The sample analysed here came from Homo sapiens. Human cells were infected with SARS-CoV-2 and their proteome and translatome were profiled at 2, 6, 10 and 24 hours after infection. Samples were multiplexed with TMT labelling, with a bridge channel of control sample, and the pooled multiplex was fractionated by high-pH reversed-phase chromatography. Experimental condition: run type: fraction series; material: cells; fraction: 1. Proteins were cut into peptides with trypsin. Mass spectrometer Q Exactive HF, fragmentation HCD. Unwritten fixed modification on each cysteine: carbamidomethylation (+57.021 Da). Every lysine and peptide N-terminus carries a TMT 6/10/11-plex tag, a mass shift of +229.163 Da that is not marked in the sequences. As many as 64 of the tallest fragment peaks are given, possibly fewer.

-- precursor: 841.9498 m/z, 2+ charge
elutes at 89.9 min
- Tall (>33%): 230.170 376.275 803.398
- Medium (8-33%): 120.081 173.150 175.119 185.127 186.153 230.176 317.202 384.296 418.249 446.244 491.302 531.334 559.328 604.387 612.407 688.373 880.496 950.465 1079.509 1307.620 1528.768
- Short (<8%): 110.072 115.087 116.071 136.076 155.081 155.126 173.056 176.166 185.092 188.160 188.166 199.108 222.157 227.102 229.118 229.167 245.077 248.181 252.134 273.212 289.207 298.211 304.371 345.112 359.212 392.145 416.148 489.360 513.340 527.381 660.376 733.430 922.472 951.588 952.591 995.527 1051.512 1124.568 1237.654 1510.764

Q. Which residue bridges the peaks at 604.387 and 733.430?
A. Gap of 129.043 observed, consistent with residue mass 129.043 for glutamate (E).

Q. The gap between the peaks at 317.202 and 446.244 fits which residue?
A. A residue mass of 129.043, that of glutamate (E), matches the observed gap of 129.042.

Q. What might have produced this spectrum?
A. SELEDFELDK (high)

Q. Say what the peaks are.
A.
120.081 → immonium F
229.118 → internal LD
230.170 → whole tag
245.077 → internal ED
289.207 → a1
317.202 → b1
376.275 → y1
392.145 → internal EDF
418.249 → a2
446.244 → b2
491.302 → y2
531.334 → a3
559.328 → b3
604.387 → y3
660.376 → a4
688.373 → b4
733.430 → y4
803.398 → b5
880.496 → y5
922.472 → a6
950.465 → b6
995.527 → y6
1051.512 → a7
1079.509 → b7
1124.568 → y7
1237.654 → y8
1307.620 → b9